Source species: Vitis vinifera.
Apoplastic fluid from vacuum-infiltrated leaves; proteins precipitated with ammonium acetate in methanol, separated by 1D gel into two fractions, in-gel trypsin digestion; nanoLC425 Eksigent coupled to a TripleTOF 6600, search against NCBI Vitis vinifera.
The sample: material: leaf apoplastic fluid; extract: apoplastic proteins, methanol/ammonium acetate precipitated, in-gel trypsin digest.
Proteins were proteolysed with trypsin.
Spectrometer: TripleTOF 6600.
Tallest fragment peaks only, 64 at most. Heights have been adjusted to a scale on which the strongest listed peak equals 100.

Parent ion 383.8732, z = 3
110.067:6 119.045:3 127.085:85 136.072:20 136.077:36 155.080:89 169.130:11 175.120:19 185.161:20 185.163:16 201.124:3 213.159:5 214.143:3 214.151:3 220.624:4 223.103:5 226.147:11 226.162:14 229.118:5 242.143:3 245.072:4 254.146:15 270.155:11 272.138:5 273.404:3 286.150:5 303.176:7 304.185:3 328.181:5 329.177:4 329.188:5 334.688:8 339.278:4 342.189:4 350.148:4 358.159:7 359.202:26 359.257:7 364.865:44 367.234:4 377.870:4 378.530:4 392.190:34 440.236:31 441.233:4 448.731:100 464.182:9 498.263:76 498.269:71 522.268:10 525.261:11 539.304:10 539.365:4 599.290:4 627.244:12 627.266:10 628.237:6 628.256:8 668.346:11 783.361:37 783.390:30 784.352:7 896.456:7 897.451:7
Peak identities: 175.120 y1; 303.176 y2; 440.236 y3; 220.624 y3++; 539.304 y4; 270.155 y4++; 668.346 y5; 783.361 y6; 392.190 y6++; 896.456 y7; 448.731 y7++; 498.269 y8++; 364.865 y9+++; 155.080 b2; 254.146 b3; 367.234 b4; 286.150 y2-NH3; 522.268 y4-NH3; 127.085 a2; 377.870 parent-H2O+++; 185.163 internal VL-CO; 201.124 internal LD-CO; 213.159 internal VL; 229.118 internal LD; 245.072 internal DE; 328.181 internal VLD; 358.159 internal LDE; 304.185 y2 iso1; 441.233 y3 iso1; 784.352 y6 iso1; 897.451 y7 iso1
Rank 1: GPVLDEVHQR [near certain]
Elemental formula: C49H80N16O16
Monoisotopic mass: 1148.5938 Da
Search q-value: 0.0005
Residues whose order the peaks leave open: none